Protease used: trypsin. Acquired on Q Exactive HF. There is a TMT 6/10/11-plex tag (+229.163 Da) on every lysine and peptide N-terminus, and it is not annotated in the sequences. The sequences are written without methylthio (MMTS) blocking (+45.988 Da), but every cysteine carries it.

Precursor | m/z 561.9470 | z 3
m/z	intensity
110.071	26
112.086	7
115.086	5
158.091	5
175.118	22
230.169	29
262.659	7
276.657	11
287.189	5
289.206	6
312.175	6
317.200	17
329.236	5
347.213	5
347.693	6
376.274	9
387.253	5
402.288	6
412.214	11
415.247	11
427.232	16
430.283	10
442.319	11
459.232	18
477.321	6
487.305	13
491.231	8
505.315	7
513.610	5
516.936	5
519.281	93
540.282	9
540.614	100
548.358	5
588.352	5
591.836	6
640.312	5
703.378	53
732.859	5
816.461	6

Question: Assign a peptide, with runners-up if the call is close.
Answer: SLGTDLM(+15.99)NEM(+15.99)RR, near certain, 99%

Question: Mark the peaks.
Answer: [(175.118, "y1"), (491.231, "y7 2+"), (317.200, "b1"), (430.283, "b2"), (487.305, "b3"), (588.352, "b4"), (703.378, "b5"), (816.461, "b6"), (158.091, "y1-NH3"), (459.232, "y7-CH4SO 2+"), (289.206, "a1"), (402.288, "a2"), (540.614, "p-CH4SO 3+"), (112.086, "immonium R-NH3"), (230.169, "whole tag")]

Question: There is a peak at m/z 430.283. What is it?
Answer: Peak m/z 430.283 -> b2: the first 2 residues (SL), charge 1+.

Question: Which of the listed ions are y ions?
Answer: y1 and y7.

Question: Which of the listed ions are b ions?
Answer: b1, b2, b3, b4, b5 and b6.

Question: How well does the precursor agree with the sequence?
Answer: Calculated m/z: 561.9500; error: -5.4 ppm.